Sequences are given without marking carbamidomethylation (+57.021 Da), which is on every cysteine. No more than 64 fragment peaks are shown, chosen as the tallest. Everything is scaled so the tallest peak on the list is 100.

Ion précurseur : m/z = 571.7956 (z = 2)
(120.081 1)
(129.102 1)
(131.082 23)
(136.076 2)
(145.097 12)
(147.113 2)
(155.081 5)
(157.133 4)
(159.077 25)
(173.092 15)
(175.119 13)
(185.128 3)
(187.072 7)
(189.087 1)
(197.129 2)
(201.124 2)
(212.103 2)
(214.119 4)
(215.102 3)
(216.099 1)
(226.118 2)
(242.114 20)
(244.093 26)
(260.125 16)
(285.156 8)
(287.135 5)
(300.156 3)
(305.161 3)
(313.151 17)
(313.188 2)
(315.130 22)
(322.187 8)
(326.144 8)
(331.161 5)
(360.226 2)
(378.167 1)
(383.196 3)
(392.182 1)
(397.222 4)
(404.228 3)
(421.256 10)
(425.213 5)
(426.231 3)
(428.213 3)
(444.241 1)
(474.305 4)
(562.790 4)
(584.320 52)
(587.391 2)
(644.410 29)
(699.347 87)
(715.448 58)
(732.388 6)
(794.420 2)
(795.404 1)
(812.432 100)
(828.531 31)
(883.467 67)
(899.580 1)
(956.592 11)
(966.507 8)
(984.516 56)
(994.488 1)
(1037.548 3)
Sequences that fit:
* SATALDYVFR (0.99)
Mass error: -0.1 ppm; Bond coverage: 8 of 9; Neutral mass: 1141.577 Da; Residues the ladder does not order: S1-A2
Assigned peaks: immonium F = 120.08; a2 = 131.08; immonium Y = 136.08; internal AT-CO = 145.10; internal AT-H2O = 155.08; internal AL-CO = 157.13; b2 = 159.08; internal AT = 173.09; y1 = 175.12; internal AL = 185.13; b3-H2O = 242.11; b3 = 260.13; internal ALD = 300.16; y2-NH3 = 305.16; b4-H2O = 313.15; y2 = 322.19; b4 = 331.16; internal DYV = 378.17; internal LDY = 392.18; y3-NH3 = 404.23; y3 = 421.26; b5-H2O = 426.23; b5 = 444.24; precursor-H2O(2+) = 562.79; y4 = 584.32; y5 = 699.35; y6-H2O = 794.42; y6-NH3 = 795.40; y6 = 812.43; y7 = 883.47; y8-H2O = 966.51; y8 = 984.52; y9-H2O = 1037.55

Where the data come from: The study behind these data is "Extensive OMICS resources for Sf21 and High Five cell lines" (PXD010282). The study covers Spodoptera frugiperda and Trichoplusia ni. Conditions of this sample: strain: High Five; material: cells; extract: tryptic peptides, high pH reversed-phase prefractionated; method: MaxQuant Andromeda peak list, HCD FTMS. Digestion: trypsin. Where isotope peaks gave a fragment's charge, it was converted to its singly charged m/z.